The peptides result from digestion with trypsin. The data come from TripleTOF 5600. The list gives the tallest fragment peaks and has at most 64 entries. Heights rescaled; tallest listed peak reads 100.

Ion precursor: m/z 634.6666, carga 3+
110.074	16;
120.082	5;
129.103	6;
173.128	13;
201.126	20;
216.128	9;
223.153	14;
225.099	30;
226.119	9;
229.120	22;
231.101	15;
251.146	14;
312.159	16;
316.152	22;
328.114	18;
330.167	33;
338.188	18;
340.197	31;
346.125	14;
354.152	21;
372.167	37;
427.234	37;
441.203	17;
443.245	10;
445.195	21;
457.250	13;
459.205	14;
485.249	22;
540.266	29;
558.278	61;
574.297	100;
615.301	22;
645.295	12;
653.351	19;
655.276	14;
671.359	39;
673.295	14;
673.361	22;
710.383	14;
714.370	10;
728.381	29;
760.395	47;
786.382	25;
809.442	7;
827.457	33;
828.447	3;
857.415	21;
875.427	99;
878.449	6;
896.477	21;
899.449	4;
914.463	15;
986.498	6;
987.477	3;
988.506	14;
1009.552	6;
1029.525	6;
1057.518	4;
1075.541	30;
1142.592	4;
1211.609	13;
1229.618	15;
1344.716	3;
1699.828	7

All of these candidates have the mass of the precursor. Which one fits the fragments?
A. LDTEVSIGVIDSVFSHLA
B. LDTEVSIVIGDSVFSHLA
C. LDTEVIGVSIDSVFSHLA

Select C (LDTEVIGVSIDSVFSHLA). Matched b and y ions stand at 15 for A, 14 for B and 19 for C.

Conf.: secure
Interpreted peaks:
110.074 imm H
120.082 imm F
201.126 a(2)+
225.099 internal SH
229.120 b(2)+
312.159 b(3)-H2O+
316.152 internal SID
328.114 internal DTE-H2O
330.167 b(3)+
340.197 y(3)+
346.125 internal DTE
372.167 internal FSH
427.234 y(4)+
441.203 b(4)-H2O+
445.195 internal DTEV
459.205 b(4)+
485.249 internal FSHL
540.266 b(5)-H2O+
558.278 b(5)+
574.297 y(5)+
653.351 b(6)-H2O+
671.359 b(6)+
673.361 y(6)+
710.383 b(7)-H2O+
728.381 b(7)+
760.395 y(7)+
809.442 b(8)-H2O+
827.457 b(8)+
828.447 y(16)-H2O++
857.415 y(8)-H2O+
875.427 y(8)+
896.477 b(9)-H2O+
988.506 y(9)+
1009.552 b(10)-H2O+
1057.518 y(10)-H2O+
1075.541 y(10)+
1142.592 b(11)+
1211.609 b(12)-H2O+
1229.618 b(12)+
1344.716 y(13)+
1699.828 b(16)+